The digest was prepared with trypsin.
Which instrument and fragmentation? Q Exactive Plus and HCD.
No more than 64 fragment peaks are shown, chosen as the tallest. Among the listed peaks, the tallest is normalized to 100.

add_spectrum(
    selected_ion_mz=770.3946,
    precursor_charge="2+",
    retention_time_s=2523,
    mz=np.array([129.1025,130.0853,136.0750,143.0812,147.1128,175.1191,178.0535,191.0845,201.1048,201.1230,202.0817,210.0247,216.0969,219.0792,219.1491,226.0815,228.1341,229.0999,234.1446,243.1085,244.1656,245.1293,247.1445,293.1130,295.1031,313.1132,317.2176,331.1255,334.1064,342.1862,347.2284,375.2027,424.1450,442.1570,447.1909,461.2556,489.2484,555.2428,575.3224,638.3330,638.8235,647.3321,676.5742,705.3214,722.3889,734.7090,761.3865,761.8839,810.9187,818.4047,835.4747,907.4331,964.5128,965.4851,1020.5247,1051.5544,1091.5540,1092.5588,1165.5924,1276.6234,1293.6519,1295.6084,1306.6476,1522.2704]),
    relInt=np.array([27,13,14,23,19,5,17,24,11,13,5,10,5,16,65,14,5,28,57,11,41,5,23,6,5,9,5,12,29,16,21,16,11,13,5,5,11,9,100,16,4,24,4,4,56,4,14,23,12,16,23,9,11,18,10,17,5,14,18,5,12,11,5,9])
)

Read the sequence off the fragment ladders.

The precursor's neutral mass is 1538.775 Da, given m/z 770.3946 and charge 2+.

y series read C-terminus first; origin at water plus a proton (19.018):
y1 147.1128: +128.0950 = K
y2 234.1446: +87.0318 = S
y3 347.2284: +113.0838 = L/I
y5 575.3224: +228.0940 = tentatively D + L/I, or E + V, or M + P, or N + N, order unknown
y6 722.3889: +147.0665 = F
y7 835.4747: +113.0858 = L/I
y8 964.5128: +129.0381 = E
y9 1051.5544: +87.0416 = S
y10 1165.5924: +114.0380 = N
y11 1293.6519: +128.0595 = Q
Between the last y ion and the whole peptide (MH+): 246.13 = tentatively F + V, order unknown

b ions: N-terminus first, starting mass one proton (1.007):
b2 247.1445: +246.1372 = tentatively F + V, order unknown
b3 375.2027: +128.0582 = Q
b4 489.2484: +114.0457 = N
b6 705.3214: +216.0730 = tentatively D + T, or E + S, order unknown
b7 818.4047: +113.0833 = L/I
b 1306.6476: +488.2429 = an unassigned stretch
Beyond the last b ion, up to the whole peptide (MH+, less water): 215.12 = tentatively K + S, order unknown

From these steps alone: (246.1372 Da)QNSELF(228.0940 Da)LSK. L = Leu or Ile.

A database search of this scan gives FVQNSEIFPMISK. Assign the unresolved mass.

FV accounts for the 246.1372 gap (calc. 246.137).
PM accounts for the 228.0940 gap (calc. 228.093).
Whole peptide: calculated 1538.780 Da, measured 1538.775.

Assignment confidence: 99%
Fragment assignments: 129.1025: y_1-H2O, 130.0853: y_1-NH3, 147.1128: y_1, 201.1048: internal PM-CO, 201.1230: internal IS, 202.0817: internal NS, 219.1491: a_2, 228.1341: internal VQ, 229.0999: internal PM, 234.1446: y_2, 243.1085: internal QN, 245.1293: internal FP, 247.1445: b_2, 313.1132: internal NSE-H2O, 331.1255: internal NSE, 342.1862: internal PMI, 347.2284: y_3, 375.2027: b_3, 489.2484: b_4, 575.3224: y_5, 647.3321: y_11^2, 705.3214: b_6, 722.3889: y_6, 761.3865: precursor-H2O^2, 761.8839: precursor-NH3^2, 818.4047: b_7, 835.4747: y_7, 964.5128: y_8, 1051.5544: y_9, 1165.5924: y_10, 1276.6234: y_11-NH3, 1293.6519: y_11, 1306.6476: b_11